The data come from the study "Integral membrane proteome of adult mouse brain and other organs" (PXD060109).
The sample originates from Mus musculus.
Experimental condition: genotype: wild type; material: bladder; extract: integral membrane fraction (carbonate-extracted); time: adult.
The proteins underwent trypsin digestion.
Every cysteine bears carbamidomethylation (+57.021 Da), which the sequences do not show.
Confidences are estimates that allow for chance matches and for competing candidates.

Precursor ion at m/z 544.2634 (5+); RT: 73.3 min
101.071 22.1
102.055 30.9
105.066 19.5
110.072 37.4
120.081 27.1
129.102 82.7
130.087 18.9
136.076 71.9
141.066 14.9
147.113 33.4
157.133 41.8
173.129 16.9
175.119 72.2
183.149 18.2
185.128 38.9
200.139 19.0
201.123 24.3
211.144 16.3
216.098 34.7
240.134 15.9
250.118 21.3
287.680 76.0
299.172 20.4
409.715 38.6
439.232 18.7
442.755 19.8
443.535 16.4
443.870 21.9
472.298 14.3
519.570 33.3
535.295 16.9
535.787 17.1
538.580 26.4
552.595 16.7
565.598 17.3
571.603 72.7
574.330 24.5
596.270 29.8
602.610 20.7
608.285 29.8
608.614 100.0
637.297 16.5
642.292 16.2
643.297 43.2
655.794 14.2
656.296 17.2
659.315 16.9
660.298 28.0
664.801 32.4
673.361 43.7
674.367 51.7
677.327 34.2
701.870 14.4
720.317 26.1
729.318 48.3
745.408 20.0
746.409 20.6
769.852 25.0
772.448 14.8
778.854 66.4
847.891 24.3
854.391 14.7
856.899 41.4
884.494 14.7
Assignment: LANYTNLSQGVVEHEEDEDSRRR
ID confidence: 0.99
PTMs: none | Elemental formula: C111H177N37O43 | Monoisotopic mass: 2716.2801 Da | Precursor mass error: +0.2 ppm | Bond coverage: 13 of 22
Fragment ions: y4++ = 287.680 | y14+++ = 571.603 | y1+ = 175.119 | Imm-Y = 136.076 | y12++ = 778.854 | y11++ = 729.318 | y16+++ = 643.297 | a2+ = 157.133 | y14++ = 856.899 | b2+ = 185.128 | y6++ = 409.715 | Imm-H = 110.072 | internal TN = 216.098 | b6+ = 677.327 | y12+++ = 519.570 | y10++ = 664.801 | Imm-E = 102.055 | y9++ = 596.270 | b6-NH3+ = 660.298 | y11-H2O++ = 720.317 | y12-H2O++ = 769.852 | internal LS = 201.123 | y14-H2O++ = 847.891 | Imm-Q = 101.071 | y10+++ 13C = 443.870 | b3+ = 299.172 | y10-H2O++ 13C = 656.296 | internal LS-CO = 173.129 | b6-H2O+ = 659.315 | y13+++ = 552.595 | y10+++ = 443.535 | y10-H2O++ = 655.794